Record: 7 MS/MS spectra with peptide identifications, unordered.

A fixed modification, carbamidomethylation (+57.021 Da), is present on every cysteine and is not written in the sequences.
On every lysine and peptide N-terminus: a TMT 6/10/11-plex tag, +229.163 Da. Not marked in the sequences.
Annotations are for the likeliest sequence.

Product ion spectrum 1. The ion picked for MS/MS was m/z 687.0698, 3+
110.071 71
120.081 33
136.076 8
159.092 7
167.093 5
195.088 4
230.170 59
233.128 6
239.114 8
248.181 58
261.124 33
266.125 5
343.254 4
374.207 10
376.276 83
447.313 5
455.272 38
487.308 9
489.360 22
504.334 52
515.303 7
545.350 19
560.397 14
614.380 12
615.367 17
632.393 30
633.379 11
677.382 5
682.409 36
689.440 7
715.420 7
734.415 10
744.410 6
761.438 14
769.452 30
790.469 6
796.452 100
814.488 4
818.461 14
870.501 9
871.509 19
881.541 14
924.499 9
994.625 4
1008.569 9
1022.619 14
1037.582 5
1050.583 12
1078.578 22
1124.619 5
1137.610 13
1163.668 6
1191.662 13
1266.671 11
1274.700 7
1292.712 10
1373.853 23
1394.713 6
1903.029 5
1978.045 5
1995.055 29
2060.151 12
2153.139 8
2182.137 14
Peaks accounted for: {"376.276": "y1 +K", "447.313": "y2 +A", "504.334": "y3 +G", "633.379": "y4 +E", "761.438": "y5 +Q", "924.499": "y6 +Y", "1037.582": "y7 +L", "545.350": "b3 +TTL", "682.409": "b4 +H", "796.452": "b5 +N", "455.272": "b6++ +L", "1022.619": "b7 +L", "487.308": "y3-NH3", "615.367": "y4-H2O", "744.410": "y5-NH3", "994.625": "a7", "110.071": "imm H", "136.076": "imm Y", "230.170": "intact tag"}
Candidate sequences:
* TTLHNLLLYQEGAK (prob. 99%)
Modified residues: only the fixed ones
Cleavages seen: 11 of 13
Order taken from the database: T1-L3

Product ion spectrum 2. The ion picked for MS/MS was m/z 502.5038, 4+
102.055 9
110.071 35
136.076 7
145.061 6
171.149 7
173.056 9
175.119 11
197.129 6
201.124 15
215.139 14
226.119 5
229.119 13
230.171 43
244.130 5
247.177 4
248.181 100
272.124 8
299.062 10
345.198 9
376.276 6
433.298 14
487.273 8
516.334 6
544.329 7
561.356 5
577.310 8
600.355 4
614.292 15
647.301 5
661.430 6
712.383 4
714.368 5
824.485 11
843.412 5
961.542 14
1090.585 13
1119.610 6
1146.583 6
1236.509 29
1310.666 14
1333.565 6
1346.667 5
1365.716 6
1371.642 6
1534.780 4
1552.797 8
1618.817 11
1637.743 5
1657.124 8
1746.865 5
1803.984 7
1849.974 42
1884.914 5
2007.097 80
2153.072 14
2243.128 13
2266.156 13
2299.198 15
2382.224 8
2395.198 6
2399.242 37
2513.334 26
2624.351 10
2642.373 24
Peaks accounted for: {"376.276": "y1 +K", "433.298": "y2 +G", "561.356": "y3 +Q", "1365.716": "y9", "345.198": "b1 +D", "1236.509": "b7", "1333.565": "b8 +P", "544.329": "y3-NH3", "614.292": "a3", "110.071": "imm H", "136.076": "imm Y", "230.171": "intact tag"}
Candidate sequences:
* DCHYCRDPLQGK (prob. 95%)
Modified residues: only the fixed ones
Cleavages seen: 7 of 11
Order taken from the database: C2-H3, Y4-D7

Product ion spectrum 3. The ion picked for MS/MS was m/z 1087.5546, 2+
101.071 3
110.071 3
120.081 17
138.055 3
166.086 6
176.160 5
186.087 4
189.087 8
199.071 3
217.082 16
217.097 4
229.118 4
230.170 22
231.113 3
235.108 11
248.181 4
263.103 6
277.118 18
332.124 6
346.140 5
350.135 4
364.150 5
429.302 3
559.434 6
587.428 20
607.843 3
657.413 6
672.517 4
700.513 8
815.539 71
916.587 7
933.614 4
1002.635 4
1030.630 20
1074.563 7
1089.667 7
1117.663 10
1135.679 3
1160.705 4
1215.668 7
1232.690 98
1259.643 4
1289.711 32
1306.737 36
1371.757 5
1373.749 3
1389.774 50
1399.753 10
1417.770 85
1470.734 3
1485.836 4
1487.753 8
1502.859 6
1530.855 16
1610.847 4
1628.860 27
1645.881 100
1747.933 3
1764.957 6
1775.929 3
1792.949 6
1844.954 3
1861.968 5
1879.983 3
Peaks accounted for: {"166.086": "y1 +F", "587.428": "b1 +K", "700.513": "b2 +L", "815.539": "b3 +D", "916.587": "b4 +T", "1030.630": "b5 +N", "1117.663": "b6 +S", "1232.690": "b7 +D", "1289.711": "b8 +G", "1417.770": "b9 +Q", "1530.855": "b10 +L", "1645.881": "b11 +D", "1792.949": "b12 +F", "1879.983": "b13 +S", "277.118": "y2-H2O", "364.150": "y3-H2O", "1215.668": "b7-NH3", "607.843": "b7-H2O++", "1399.753": "b9-H2O", "1628.860": "b11-NH3", "1775.929": "b12-NH3", "1861.968": "b13-H2O", "559.434": "a1", "672.517": "a2", "1002.635": "a5", "1089.667": "a6", "1389.774": "a9", "1502.859": "a10", "1764.957": "a12", "186.087": "GQ internal", "189.087": "DT-CO internal", "199.071": "DT-H2O internal", "217.082": "DT internal", "217.097": "FS-H2O internal", "229.118": "LD internal", "235.108": "FS internal", "263.103": "DF internal", "332.124": "DFS-H2O internal", "350.135": "DFS internal", "101.071": "imm Q", "120.081": "imm F", "230.170": "intact tag"}
Candidate sequences:
* KLDTNSDGQLDFSEF (prob. 99%)
Modified residues: only the fixed ones
Cleavages seen: 14 of 14
Order taken from the database: none

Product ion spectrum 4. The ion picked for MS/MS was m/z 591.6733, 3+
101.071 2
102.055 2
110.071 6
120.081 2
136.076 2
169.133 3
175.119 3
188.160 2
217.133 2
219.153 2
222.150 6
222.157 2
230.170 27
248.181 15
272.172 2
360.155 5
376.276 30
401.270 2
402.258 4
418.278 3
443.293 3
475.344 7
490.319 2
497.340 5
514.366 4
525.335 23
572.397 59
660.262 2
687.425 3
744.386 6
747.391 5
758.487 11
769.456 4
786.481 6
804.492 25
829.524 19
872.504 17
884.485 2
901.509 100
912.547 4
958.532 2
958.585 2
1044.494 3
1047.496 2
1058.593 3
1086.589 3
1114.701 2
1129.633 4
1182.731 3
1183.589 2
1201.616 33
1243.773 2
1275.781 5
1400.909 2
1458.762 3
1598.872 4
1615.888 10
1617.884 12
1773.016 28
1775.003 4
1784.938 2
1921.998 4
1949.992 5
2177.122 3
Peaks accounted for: {"376.276": "y1 +K", "475.344": "y2 +V", "572.397": "y3 +P", "687.425": "y4 +D", "872.504": "y6 +GQ", "443.293": "b2 +GR", "222.150": "b2++", "786.481": "b5 +VPF", "901.509": "b6 +N(deam)", "958.532": "b7 +G", "1086.589": "b8 +Q", "1201.616": "b9 +D", "525.335": "b3-NH3", "769.456": "b5-NH3", "884.485": "b6-NH3", "514.366": "a3", "758.487": "a5", "1058.593": "a8", "1773.016": "prec", "360.155": "PFN(deam) internal", "660.262": "PFN(deam)GQD internal", "101.071": "imm Q", "120.081": "imm F", "230.170": "intact tag"}
Candidate sequences:
* GRVPFN(deam)GQDPVK (prob. 99%)
Modified residues: deamidation on N6
Cleavages seen: 8 of 11
Order taken from the database: G1-R2, V3-F5

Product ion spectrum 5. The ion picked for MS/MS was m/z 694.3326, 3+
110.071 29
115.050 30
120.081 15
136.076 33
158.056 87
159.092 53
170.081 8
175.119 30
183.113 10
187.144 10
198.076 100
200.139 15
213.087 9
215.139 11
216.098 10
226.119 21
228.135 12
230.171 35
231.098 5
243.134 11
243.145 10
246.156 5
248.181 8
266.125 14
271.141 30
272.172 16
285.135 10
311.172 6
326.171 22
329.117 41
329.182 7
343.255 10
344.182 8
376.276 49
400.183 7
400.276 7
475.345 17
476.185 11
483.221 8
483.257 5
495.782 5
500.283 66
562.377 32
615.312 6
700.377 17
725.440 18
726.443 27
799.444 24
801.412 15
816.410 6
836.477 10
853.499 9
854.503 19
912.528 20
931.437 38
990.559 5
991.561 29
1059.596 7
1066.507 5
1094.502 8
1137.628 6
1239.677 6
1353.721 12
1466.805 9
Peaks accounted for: {"175.119": "y1 +R", "500.283": "y4 +PLD", "615.312": "y5 +D", "801.412": "y7 +SV", "343.255": "b1 +L", "400.276": "b2 +G", "816.410": "b5 +WDD", "931.437": "b6 +D", "1094.502": "b7 +Y", "483.257": "y4-NH3", "1066.507": "a7", "326.171": "DPL internal", "136.076": "imm Y", "159.092": "imm W", "230.171": "intact tag"}
Candidate sequences:
* LGWDDDYWSVDPLDR (prob. 99%)
Modified residues: only the fixed ones
Cleavages seen: 9 of 14
Order taken from the database: W3-D5, S9-V10, P12-D14

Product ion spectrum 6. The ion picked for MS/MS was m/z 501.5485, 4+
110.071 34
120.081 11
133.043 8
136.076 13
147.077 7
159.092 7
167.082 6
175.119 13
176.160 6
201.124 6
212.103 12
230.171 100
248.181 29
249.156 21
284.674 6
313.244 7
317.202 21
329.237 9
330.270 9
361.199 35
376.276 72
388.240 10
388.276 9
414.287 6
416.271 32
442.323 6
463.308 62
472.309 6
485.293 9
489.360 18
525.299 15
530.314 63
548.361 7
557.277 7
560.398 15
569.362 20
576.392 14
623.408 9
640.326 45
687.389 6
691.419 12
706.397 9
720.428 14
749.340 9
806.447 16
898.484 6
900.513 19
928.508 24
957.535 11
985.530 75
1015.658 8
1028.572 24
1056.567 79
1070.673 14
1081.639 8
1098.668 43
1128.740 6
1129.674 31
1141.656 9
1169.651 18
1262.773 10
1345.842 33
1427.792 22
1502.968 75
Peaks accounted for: {"376.276": "y1 +K", "463.308": "y2 +S", "576.392": "y3 +L", "691.419": "y4 +D", "806.447": "y5 +D", "1262.773": "y7 +KV", "317.202": "b1 +S", "416.271": "b2 +V", "530.314": "b3 +N", "1098.668": "b6 +PNK", "1427.792": "b9 +VDD", "1081.639": "b6-NH3", "388.276": "a2", "1070.673": "a6", "569.362": "PNK internal", "687.389": "KVDD internal", "898.484": "PNKVDD internal", "230.171": "intact tag"}
Candidate sequences:
* SVNPNKVDDLSK (prob. 99%)
Modified residues: only the fixed ones
Cleavages seen: 10 of 11
Order taken from the database: P4-N5

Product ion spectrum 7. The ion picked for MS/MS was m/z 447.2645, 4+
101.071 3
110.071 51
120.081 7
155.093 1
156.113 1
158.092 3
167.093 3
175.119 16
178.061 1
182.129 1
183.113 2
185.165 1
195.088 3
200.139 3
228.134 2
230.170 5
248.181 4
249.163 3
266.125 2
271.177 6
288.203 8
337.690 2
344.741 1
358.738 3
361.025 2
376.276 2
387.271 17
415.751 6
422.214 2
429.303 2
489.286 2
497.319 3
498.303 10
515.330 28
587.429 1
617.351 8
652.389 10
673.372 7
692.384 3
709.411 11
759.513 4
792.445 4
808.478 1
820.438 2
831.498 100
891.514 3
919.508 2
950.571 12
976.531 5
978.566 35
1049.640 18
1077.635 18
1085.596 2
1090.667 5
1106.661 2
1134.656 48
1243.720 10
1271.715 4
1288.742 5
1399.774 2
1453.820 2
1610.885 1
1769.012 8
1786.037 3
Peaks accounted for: {"175.119": "y1 +R", "288.203": "y2 +L", "387.271": "y3 +V", "515.330": "y4 +Q", "652.389": "y5 +H", "709.411": "y6 +G", "808.478": "y7 +V", "587.429": "b1 +K", "358.738": "b2++ +E", "831.498": "b3 +D", "978.566": "b4 +F", "1077.635": "b5 +V", "1134.656": "b6 +G", "1271.715": "b7 +H", "1399.774": "b8 +Q", "158.092": "y1-NH3", "271.177": "y2-NH3", "497.319": "y4-H2O", "498.303": "y4-NH3", "692.384": "y6-NH3", "950.571": "a4", "1049.640": "a5", "1106.661": "a6", "1243.720": "a7", "1786.037": "prec", "167.093": "GH-CO internal", "195.088": "GH internal", "200.139": "QV-CO internal", "228.134": "QV internal", "266.125": "HQ internal", "422.214": "VGHQ internal", "101.071": "imm Q", "110.071": "imm H", "120.081": "imm F", "230.170": "intact tag"}
Candidate sequences:
* KEDFVGHQVLR (prob. 99%)
Modified residues: only the fixed ones
Cleavages seen: 10 of 10
Order taken from the database: none

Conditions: The biological material was derived from Homo sapiens. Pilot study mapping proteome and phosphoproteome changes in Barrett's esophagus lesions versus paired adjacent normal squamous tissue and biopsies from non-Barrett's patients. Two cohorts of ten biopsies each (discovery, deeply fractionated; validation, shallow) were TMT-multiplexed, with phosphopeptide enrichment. Peptides were produced with trypsin as the protease. The instrument was Q Exactive HF-X. Note that fragments of known charge are reported as if singly charged.